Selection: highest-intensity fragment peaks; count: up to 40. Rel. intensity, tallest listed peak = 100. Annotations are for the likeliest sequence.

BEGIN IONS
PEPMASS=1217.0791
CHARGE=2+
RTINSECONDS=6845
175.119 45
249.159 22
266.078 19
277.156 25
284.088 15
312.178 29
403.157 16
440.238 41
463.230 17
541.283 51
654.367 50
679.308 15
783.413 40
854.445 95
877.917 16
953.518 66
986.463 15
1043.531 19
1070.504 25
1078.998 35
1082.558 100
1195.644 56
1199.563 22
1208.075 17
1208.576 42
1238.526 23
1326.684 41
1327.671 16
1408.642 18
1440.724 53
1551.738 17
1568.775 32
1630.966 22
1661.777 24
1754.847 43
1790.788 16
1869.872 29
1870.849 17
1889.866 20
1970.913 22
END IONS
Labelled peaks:
ion	m/z
y(1)	175.119
a(2)	249.159
b(2)	277.156
y(2)	312.178
y(4)	440.238
b(3)	463.230
y(5)	541.283
y(6)	654.367
b(5)	679.308
y(7)	783.413
y(8)	854.445
y(16)^2	877.917
y(9)	953.518
y(19)-17^2	1070.504
y(19)^2	1078.998
y(10)	1082.558
y(11)	1195.644
parent-18^2	1208.075
parent-17^2	1208.576
b(10)	1238.526
y(12)	1326.684
y(13)	1440.724
y(14)-17	1551.738
y(14)	1568.775
y(16)	1754.847
y(17)	1869.872
y(18)	1970.913
Suggested sequence: IYWTDGEQNMIEVAELTGAHR (99%)
Mods: none; Calculated monoisotopic mass: 2432.1431 Da; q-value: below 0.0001; From protein: EGF-like domain-containing protein (NEMVEDRAFT_v1g60176, A7RXU8); Position in protein: 493-513; Precursor neutral mass: 2432.144 Da

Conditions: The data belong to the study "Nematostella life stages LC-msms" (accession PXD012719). Organism of origin: Nematostella vectensis. The digest was prepared with trypsin. Acquisition details: instrument Q Exactive, fragmentation HCD.